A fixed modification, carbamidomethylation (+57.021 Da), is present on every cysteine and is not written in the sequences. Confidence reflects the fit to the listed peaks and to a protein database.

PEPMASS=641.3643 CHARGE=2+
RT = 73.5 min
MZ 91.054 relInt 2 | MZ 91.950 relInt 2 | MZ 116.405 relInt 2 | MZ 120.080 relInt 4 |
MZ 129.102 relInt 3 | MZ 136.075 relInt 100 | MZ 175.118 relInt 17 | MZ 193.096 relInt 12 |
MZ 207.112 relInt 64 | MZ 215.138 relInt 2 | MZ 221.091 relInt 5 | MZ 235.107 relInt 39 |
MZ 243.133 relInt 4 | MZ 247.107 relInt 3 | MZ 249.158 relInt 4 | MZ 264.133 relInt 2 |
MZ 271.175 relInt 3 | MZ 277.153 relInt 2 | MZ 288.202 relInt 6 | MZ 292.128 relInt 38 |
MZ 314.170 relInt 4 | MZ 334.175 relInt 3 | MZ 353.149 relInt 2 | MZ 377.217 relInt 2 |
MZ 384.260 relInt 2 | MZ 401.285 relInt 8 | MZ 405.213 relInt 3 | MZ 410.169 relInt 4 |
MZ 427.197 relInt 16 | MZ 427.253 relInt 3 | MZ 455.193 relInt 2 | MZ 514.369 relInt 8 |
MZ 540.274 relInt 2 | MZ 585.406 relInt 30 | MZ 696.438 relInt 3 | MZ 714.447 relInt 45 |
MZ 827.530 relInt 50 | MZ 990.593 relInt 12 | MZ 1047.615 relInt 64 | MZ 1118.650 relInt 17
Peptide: YAGYLEALLIR, probability 99%
Formula: C61H96N14O16
Matched intensity: 96%
Observed mass: 1280.714 Da
Residues whose order the peaks leave open: none
Annotation: 136.08 = imm Y | 207.11 = a(2) | 1047.62 = y(9) | 827.53 = y(7) | 714.45 = y(6) | 235.11 = b(2) | 292.13 = b(3) | 585.41 = y(5) | 175.12 = y(1) | 1118.65 = y(10) | 427.20 = a(4) | 193.10 = int GY-CO | 990.59 = y(8) | 401.29 = y(3) | 514.37 = y(4) | 288.20 = y(2) | 221.09 = int GY | 314.17 = int LEA | 243.13 = int LE | 249.16 = int YL-CO | 405.21 = int AGYL | 334.18 = int GYL | 271.18 = y(2)-NH3 | 696.44 = y(6)-H2O | 427.25 = int LEAL | 264.13 = a(3) | 277.15 = int YL | 455.19 = b(4) | 384.26 = y(3)-NH3 | 215.14 = int LE-CO

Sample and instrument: The sample analysed here came from Moorella thermoacetica ATCC 39073. Digestion of the proteins employed trypsin. Tandem mass spectra were obtained on Exactive Plus by means of HCD fragmentation.